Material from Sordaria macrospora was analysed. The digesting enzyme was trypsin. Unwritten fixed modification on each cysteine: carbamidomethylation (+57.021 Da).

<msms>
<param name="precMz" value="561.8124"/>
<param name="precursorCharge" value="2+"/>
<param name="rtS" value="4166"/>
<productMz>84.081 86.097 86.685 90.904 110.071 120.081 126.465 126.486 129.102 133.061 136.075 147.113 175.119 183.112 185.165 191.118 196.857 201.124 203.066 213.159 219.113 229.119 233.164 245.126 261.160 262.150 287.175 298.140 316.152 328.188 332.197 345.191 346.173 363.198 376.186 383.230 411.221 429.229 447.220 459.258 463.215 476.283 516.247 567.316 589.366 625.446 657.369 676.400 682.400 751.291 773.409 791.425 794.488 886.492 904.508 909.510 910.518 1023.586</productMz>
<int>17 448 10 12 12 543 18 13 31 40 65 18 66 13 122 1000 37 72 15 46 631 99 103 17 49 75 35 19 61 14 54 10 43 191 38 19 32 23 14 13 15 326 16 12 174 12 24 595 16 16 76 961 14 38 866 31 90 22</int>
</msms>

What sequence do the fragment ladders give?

From precursor m/z 561.8124 and charge 2+, the neutral mass comes to 1121.610 Da.

Reading from the C-terminal end, the y series starts at water plus a proton (19.018):
y1 175.119: +156.101 = R
y2 262.150: +87.031 = S
y3 363.198: +101.048 = T
y4 476.283: +113.085 = L/I
y5 589.366: +113.083 = L/I
y6 676.400: +87.034 = S
y7 791.425: +115.025 = D
y8 904.508: +113.083 = L/I
From the final y ion to the whole peptide (MH+): 218.11 = maybe A + F; order not shown

b series, reading in from the N-terminus, initial value a proton (1.007):
b2 219.113: +218.106 = maybe A + F; order not shown
b3 332.197: +113.084 = L/I
b4 447.220: +115.023 = D

Together the steps give [218.106 Da]LDSLLTSR, with each open stretch written as its mass. I and L are not distinguished.

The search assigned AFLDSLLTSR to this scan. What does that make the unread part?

218.106 = AF (calculated 218.106)
Its calculated mass is 1121.608 Da, and the precursor gives 1121.610.

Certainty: 99%
Ions assigned:
| m/z | ion |
|---|---|
| 175.119 | y1 +R |
| 262.150 | y2 +S |
| 363.198 | y3 +T |
| 476.283 | y4 +L |
| 589.366 | y5 +L |
| 676.400 | y6 +S |
| 791.425 | y7 +D |
| 904.508 | y8 +L |
| 219.113 | b2 +AF |
| 332.197 | b3 +L |
| 447.220 | b4 +D |
| 245.126 | y2-NH3 |
| 345.191 | y3-H2O |
| 346.173 | y3-NH3 |
| 459.258 | y4-NH3 |
| 773.409 | y7-H2O |
| 886.492 | y8-H2O |
| 516.247 | b5-H2O |
| 191.118 | a2 |
| 183.112 | internal-SL-H2O |
| 201.124 | internal-SL |
| 203.066 | internal-DS |
| 229.119 | internal-LD |
| 233.164 | internal-FL-CO |
| 261.160 | internal-FL |
| 298.140 | internal-LDS-H2O |
| 316.152 | internal-LDS |
| 376.186 | internal-FLD |
| 463.215 | internal-FLDS |
| 86.097 | imm(L/I) |
| 120.081 | imm(F) |